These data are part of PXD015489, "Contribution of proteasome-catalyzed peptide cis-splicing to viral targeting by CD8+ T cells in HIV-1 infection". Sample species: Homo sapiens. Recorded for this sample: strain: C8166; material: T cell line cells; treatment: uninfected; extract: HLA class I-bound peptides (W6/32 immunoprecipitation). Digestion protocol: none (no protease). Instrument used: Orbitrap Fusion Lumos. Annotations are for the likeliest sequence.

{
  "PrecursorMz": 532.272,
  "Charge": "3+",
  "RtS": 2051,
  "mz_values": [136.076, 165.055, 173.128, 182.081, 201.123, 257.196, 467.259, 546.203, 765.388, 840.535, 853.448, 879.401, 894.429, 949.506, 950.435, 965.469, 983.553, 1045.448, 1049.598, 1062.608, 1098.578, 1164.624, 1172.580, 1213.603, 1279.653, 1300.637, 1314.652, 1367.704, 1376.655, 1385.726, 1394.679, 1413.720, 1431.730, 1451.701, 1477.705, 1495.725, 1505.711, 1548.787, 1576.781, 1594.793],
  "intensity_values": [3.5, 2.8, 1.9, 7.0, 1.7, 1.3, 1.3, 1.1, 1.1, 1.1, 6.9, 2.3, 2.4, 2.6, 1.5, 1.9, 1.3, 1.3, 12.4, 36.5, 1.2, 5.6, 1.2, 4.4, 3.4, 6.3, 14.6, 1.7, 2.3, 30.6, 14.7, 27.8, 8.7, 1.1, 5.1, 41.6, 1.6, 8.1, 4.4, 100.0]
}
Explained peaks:
| m/z | ion |
|---|---|
| 182.081 | y1 +Y |
| 1049.598 | y8 |
| 1164.624 | y9 +D |
| 1279.653 | y10 +D |
| 1394.679 | y11 +D |
| 1495.725 | y12 +T |
| 201.123 | b2 +VT |
| 546.203 | b5 +DDD |
| 1172.580 | b9 |
| 1300.637 | b11 +AG |
| 1413.720 | b12 +L |
| 1477.705 | y12-H2O |
| 173.128 | a2 |
| 1385.726 | a12 |
| 1594.793 | p |
| 136.076 | imm Y |
Peptide: VTDDDRRWKAGLY
ID confidence: very strong
Modified residues: none
Formula: C70H107N21O22
Calculated mass: 1593.7900 Da
Matched intensity: 70%
Bond coverage: 8 of 12
From protein: Fatty acid synthase (FASN, P49327)
Neutral mass: 1593.794 Da
Residues the ladder does not order: R6-K9, A10-G11